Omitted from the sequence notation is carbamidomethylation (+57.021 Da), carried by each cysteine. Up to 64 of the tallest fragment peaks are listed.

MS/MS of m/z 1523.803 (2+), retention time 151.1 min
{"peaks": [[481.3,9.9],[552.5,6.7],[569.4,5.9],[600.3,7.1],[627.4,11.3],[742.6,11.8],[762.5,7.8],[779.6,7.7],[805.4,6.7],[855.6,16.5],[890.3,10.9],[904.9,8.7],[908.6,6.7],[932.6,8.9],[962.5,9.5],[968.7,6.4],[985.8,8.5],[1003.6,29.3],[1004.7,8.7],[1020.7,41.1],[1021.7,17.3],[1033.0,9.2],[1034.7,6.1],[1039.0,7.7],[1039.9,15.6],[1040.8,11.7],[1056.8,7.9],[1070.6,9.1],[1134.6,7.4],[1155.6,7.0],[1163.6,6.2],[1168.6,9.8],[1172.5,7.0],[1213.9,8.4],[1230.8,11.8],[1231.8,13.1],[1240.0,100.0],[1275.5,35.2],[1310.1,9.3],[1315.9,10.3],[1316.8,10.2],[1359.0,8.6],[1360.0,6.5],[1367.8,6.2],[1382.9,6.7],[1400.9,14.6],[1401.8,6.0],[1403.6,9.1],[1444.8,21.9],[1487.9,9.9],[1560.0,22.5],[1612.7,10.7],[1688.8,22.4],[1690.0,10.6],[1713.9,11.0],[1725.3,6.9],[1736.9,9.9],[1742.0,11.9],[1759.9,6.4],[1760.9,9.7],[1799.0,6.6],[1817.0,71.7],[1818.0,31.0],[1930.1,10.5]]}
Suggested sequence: LQANAAPIQLPIGAEDEFEAIIDLVEMK[+8.0142]
Est. probability: 99%
Modified residues: a heavy SILAC label on K28
Chemical formula: C130[13C]6H220N30[15N]2O44S
Calculated mass: 3045.5824 Da
Intensity explained: 76%
Cleavages seen: 20 of 27
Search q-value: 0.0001
Species: Staphylococcus aureus
Measured neutral mass: 3045.591 Da
Order taken from the database: L1-Q2, N4-A5, P7-I8, L24-K28
Fragment annotation: 481.3 b5-NH3, 552.5 b6-NH3, 569.4 b6, 627.4 y5, 742.6 y6, 762.5 b8-NH3, 779.6 b8, 855.6 y7, 968.7 y8, 1003.6 b10-NH3, 1004.7 b10-NH3 M+1, 1020.7 b10, 1021.7 b10 M+1, 1039.9 y9, 1040.8 y9 M+1, 1070.6 y19++, 1134.6 y20++, 1168.6 y10, 1213.9 b12-NH3, 1230.8 b12, 1240.0 y22++, 1275.5 y23++, 1315.9 y11, 1316.8 y11 M+1, 1359.0 b14, 1360.0 b14 M+1, 1367.8 y25++, 1403.6 y26++, 1444.8 y12, 1487.9 b15, 1560.0 y13, 1688.8 y14, 1690.0 y14 M+1, 1742.0 y15-H2O, 1759.9 y15, 1799.0 y16-H2O, 1817.0 y16, 1818.0 y16 M+1, 1930.1 y17

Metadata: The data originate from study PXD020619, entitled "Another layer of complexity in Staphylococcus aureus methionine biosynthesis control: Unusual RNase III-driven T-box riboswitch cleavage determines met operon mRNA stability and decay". Organism: Staphylococcus aureus subsp. aureus str. Newman. Proteins were cut into peptides with trypsin. These are CID spectra. The fragment scans are low resolution (about ±0.5 m/z).